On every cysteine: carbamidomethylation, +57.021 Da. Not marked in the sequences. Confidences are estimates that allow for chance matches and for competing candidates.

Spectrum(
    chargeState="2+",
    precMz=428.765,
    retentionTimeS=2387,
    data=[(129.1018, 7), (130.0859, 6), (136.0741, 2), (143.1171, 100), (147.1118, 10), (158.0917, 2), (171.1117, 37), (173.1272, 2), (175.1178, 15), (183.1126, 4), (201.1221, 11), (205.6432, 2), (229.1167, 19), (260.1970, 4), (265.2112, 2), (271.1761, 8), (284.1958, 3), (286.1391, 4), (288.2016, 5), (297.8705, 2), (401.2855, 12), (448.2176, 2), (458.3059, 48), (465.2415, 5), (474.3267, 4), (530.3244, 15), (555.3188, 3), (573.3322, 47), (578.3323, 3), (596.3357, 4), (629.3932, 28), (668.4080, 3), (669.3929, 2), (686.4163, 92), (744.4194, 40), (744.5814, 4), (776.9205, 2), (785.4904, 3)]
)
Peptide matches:
  AVLDGIIR - high, 99%
Backbone bonds with an ion: 7 of 7
Taxon: Caenorhabditis elegans
Order taken from the database: none
Fragment annotation:
175.1178	y1
288.2016	y2
401.2855	y3
458.3059	y4
573.3322	y5
686.4163	y6
785.4904	y7
171.1117	b2
284.1958	b3
158.0917	y1-NH3
271.1761	y2-NH3
555.3188	y5-H2O
668.4080	y6-H2O
669.3929	y6-NH3
143.1171	a2
201.1221	internal LD-CO
229.1167	internal LD
286.1391	internal LDG

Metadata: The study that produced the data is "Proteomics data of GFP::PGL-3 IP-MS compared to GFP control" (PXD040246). Sample: Caenorhabditis elegans. Recorded for this sample: material: embryos; treatment: heat stress (26 °C); extract: GFP-Trap immunoprecipitation. Digested with trypsin. How were the spectra acquired? On Orbitrap Exploris 480, using HCD.